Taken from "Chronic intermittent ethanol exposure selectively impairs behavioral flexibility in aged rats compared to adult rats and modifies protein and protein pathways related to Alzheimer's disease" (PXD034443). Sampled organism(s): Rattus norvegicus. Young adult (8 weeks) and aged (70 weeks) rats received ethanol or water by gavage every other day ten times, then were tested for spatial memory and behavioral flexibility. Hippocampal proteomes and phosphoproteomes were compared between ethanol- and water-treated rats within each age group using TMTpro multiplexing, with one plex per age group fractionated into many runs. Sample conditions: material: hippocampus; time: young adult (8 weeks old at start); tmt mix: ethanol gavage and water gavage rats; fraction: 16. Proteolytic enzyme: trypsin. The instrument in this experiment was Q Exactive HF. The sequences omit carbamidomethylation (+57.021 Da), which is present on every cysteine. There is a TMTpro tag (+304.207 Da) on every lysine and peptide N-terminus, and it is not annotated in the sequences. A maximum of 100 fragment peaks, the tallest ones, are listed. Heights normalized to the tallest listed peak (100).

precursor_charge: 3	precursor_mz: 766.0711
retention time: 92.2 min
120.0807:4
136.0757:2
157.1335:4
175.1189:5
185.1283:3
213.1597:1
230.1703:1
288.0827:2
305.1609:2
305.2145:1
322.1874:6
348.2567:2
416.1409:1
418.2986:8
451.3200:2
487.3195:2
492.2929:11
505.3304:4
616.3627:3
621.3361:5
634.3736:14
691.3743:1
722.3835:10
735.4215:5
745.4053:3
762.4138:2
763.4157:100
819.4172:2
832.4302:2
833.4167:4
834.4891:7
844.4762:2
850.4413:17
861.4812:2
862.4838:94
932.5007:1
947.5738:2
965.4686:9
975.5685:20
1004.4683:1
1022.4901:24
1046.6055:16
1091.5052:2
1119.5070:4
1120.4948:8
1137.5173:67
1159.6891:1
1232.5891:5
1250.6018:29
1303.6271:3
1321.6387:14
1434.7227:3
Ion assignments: 175.1189 [y1]; 322.1874 [y2]; 492.2929 [y4]; 621.3361 [y5]; 722.3835 [y6]; 850.4413 [y7]; 965.4686 [y8]; 1022.4901 [y9]; 1137.5173 [y10]; 1250.6018 [y11]; 1321.6387 [y12]; 1434.7227 [y13]; 418.2986 [b1]; 505.3304 [b2]; 634.3736 [b3]; 763.4157 [b4]; 862.4838 [b5]; 975.5685 [b6]; 1046.6055 [b7]; 1159.6891 [b8]; 305.1609 [y2-17]; 832.4302 [y7-18]; 833.4167 [y7-17]; 1119.5070 [y10-18]; 1120.4948 [y10-17]; 1232.5891 [y11-18]; 1303.6271 [y12-18]; 487.3195 [b2-18]; 616.3627 [b3-18]; 745.4053 [b4-18]; 844.4762 [b5-18]; 735.4215 [a4]; 834.4891 [a5]; 947.5738 [a6]; 157.1335 [internal-LA-28]; 185.1283 [internal-LA]; 213.1597 [internal-VL]; 288.0827 [internal-N(deam)GD]; 416.1409 [internal-N(deam)GDQ]; 120.0807 [imm. F]; 305.2145 [whole tag]
Top hit: LSEEVLALN(deam)GDQTEGIFR [0.99]
Modified residues: deamidation on N9; Chemical formula: C94[13C]7H163N23[15N]2O35; Error: -0.2 ppm; Intensity explained: 97%; Bonds covered: 16 of 17; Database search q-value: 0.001; Protein match: Rho GTPase-activating protein 39 (Arhgap39, A6HSD4); Neutral mass: 2295.191 Da; Order taken from the database: G15-I16